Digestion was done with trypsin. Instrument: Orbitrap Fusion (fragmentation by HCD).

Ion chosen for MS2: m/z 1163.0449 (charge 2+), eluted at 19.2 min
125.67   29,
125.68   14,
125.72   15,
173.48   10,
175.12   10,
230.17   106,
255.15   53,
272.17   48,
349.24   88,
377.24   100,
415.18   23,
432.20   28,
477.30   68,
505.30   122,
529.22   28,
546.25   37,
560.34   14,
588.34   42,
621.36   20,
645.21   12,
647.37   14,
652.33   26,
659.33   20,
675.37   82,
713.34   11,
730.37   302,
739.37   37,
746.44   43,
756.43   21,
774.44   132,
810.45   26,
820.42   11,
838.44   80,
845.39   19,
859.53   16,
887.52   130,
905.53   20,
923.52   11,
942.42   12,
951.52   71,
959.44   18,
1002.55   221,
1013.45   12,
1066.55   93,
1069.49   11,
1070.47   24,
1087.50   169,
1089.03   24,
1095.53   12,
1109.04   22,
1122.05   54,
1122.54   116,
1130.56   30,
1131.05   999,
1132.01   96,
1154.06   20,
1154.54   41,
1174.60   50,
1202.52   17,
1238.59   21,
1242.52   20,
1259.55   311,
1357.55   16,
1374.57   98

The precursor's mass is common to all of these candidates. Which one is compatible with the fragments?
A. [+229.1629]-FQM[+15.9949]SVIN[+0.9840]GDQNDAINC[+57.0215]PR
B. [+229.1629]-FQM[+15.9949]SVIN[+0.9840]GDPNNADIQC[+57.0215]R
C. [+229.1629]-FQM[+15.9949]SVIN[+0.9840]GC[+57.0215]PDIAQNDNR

The answer is A, [+229.1629]-FQM[+15.9949]SVIN[+0.9840]GDQNDAINC[+57.0215]PR.

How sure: high
What each peak is:
prec-CH4SO^2+	1131.05
y11	1259.55
y6	730.37
b7-CH4SO	1002.55
y9	1087.50
b5-CH4SO	774.44
b6-CH4SO	887.52
b2	505.30
whole tag	230.17
b1	377.24
y12	1374.57
b7	1066.55
a1	349.24
b4-CH4SO	675.37
b5	838.44
b6	951.52
a2	477.30
y2-NH3	255.15
b9-CH4SO	1174.60
y2	272.17
b3-CH4SO	588.34
prec-NH3^2+	1154.54
b4	739.37
y4	546.25
y4-NH3	529.22
y3	432.20
b3	652.33
y9-NH3	1070.47
y3-NH3	415.18
b9	1238.59
y5	659.33
y11-NH3	1242.52
y7	845.39
y8	959.44
y10	1202.52
y12-NH3	1357.55
y8-NH3	942.42
y9-H2O	1069.49
b5-H2O	820.42
a6	923.52
y6-NH3	713.34
y1	175.12